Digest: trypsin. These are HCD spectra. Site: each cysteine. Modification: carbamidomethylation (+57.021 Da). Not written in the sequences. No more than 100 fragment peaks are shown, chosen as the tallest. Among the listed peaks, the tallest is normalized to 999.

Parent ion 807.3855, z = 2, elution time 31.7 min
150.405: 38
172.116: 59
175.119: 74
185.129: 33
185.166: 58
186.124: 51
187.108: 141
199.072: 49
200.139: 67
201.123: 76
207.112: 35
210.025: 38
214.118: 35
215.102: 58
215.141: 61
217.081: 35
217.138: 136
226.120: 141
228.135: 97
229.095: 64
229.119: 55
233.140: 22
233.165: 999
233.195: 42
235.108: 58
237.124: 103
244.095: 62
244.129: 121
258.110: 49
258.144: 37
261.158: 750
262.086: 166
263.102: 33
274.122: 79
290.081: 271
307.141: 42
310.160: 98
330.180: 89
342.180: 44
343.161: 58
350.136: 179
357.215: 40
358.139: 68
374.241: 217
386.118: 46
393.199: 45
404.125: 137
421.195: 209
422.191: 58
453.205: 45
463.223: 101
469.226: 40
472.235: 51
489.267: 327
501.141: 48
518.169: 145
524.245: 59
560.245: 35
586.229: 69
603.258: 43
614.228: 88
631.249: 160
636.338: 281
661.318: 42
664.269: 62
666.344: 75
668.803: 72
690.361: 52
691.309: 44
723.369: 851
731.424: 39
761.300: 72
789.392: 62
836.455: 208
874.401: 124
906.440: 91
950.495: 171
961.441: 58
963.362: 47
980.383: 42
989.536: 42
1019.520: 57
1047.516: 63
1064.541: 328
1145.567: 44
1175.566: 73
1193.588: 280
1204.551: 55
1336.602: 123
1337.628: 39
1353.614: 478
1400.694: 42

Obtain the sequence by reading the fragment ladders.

Neutral mass 1612.756 Da (precursor m/z 807.3855, 2+).

Reading from the C-terminal end, the y series starts at water plus a proton (19.018):
y(n) 374.241: +355.223 = an unresolved gap
y(n) 489.267: +115.026 = D
y(n) 636.338: +147.071 = F
y(n) 723.369: +87.031 = S
y(n) 836.455: +113.086 = L/I
y(n) 950.495: +114.040 = N
y(n) 1064.541: +114.046 = N
y(n) 1193.588: +129.047 = E
The whole peptide (MH+) lies 420.18 above the last y ion, matching an unresolved gap

b series read N-terminus first; origin at a proton (1.007):
b2 261.158: +260.151 = a gap consistent with F + L/I
b3 421.195: +160.037 = C(+57.02)
b5 664.269: +243.074 = a gap consistent with D + Q, or E + N
b(n) 1353.614: +689.345 = an unresolved gap
Whole peptide (MH+, less water) minus the last b ion: 242.14 = a gap consistent with E + L/I, or K + N

Given the precursor mass, the b ion at 1353.614 and the y ion at 374.241 break bonds that are 113.08 apart: L/I

These singly charged ions give only part of the sequence: [260.151]CENNLSFDL[242.14]. Leu and Ile weigh the same, so both are written L.

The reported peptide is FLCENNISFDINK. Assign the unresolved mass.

The gap of 260.151 is FL, calculated 260.152.
The gap of 242.14 is NK, calculated 242.138.
The peptide's calculated mass is 1612.756 Da.

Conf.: secure
Identified fragments:
200.14 internal-NI-CO
201.12 internal-IS
207.11 internal-SF-CO
228.14 internal-NI
229.10 internal-NN
229.12 internal-DI
233.17 a2
235.11 internal-SF
244.10 internal-EN
244.13 y2-NH3
261.16 b2
262.09 internal-CE-CO
263.10 internal-FD
274.12 internal-LC
290.08 internal-CE
342.18 internal-NNI
343.16 internal-DIN
350.14 internal-SFD
357.22 y3-NH3
358.14 internal-ENN
374.24 y3
393.20 a3
404.13 internal-CEN
421.20 b3
463.22 internal-ISFD
472.24 y4-NH3
489.27 y4
518.17 internal-CENN
636.34 y5
664.27 b5
668.80 y11-NH3++
723.37 y6
761.30 b6-NH3
836.46 y7
950.50 y8
1047.52 y9-NH3
1064.54 y9
1175.57 y10-H2O
1193.59 y10
1336.60 b11-NH3
1353.61 b11